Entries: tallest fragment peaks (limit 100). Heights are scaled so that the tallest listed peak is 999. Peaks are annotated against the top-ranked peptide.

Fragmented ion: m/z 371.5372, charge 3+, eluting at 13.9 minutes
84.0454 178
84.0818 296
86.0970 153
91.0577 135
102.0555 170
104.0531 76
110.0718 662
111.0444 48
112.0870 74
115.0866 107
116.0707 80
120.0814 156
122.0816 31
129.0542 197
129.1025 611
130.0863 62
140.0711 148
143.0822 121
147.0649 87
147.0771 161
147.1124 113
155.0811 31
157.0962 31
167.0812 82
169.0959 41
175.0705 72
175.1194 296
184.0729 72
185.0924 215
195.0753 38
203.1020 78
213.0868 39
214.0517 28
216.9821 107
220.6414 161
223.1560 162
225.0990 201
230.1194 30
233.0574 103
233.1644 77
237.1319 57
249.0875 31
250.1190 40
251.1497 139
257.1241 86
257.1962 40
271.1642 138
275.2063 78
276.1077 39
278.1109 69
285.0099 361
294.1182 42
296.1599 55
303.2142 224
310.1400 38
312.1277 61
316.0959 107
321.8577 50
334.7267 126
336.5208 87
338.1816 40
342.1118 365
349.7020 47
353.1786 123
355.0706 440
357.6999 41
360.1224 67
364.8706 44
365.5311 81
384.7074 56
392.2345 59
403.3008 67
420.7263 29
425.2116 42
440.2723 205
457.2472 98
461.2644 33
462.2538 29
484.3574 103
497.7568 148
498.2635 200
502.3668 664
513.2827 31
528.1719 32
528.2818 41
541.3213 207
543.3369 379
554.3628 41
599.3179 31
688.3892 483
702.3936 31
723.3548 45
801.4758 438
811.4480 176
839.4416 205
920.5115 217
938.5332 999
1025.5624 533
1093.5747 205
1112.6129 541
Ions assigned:
  175.1194 y1
  303.2142 y2
  440.2723 y3
  220.6414 y3^2
  541.3213 y4
  271.1642 y4^2
  688.3892 y5
  801.4758 y6
  938.5332 y7
  1025.5624 y8
  513.2827 y8^2
  175.0705 b2
  312.1277 b3
  425.2116 b4
  392.2345 y6-H2O^2
  920.5115 y7-H2O
  294.1182 b3-H2O
  147.0771 a2
  365.5311 p-H2O^3
  338.1816 internal SHL
  84.0818 imm K-NH3
  86.0970 imm L/I
  110.0718 imm H
  112.0870 imm R-NH3
  120.0814 imm F
First choice: SSHLFTHKR
Conf.: 0.99
Intensity explained: 39%
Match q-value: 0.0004
Protein: Zinc finger protein 697 (ZNF697, Q5TEC3)
Location: 421-429
Neutral mass: 1111.590 Da
Stretches of unproven order: none

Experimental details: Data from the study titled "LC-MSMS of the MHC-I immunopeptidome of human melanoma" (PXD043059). This sample is of Homo sapiens origin. No digest: the peptides were measured without adding a protease. MS/MS acquired on orbitrap.